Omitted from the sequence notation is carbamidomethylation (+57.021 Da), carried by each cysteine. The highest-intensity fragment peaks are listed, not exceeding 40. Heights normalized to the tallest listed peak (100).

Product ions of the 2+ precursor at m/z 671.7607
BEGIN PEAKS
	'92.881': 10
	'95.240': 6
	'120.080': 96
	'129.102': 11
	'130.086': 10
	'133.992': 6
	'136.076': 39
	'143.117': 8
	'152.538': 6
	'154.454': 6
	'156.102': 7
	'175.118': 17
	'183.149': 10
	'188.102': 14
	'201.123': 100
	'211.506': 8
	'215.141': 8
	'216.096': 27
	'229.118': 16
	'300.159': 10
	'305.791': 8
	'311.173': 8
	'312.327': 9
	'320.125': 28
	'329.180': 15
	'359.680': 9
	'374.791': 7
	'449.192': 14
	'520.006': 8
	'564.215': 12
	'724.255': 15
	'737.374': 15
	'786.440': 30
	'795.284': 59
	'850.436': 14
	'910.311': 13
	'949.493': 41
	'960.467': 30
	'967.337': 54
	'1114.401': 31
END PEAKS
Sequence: DIFGDACDNCR (99%)
Calculated mass: 1341.5078 Da
Precursor error: -0.7 ppm
Intensity explained: 55%
Backbone bonds with an ion: 8 of 10
Species: Mus musculus
Residues the ladder does not order: D1-I2, N9-C10
Annotated peaks:
a2: 201.123
immonium F: 120.080
y6: 795.284
y8: 967.337
y9: 1114.401
internal FGD: 320.125
y1: 175.118
b2: 229.118
y5: 724.255
y3: 449.192
y7: 910.311
y4: 564.215

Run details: The sample under study is from Mus musculus. Conditions of this sample: material: plasma-derived exosomes; treatment: macrophage depletion. enzyme=trypsin. The experiment used Q Exactive as its mass spectrometer.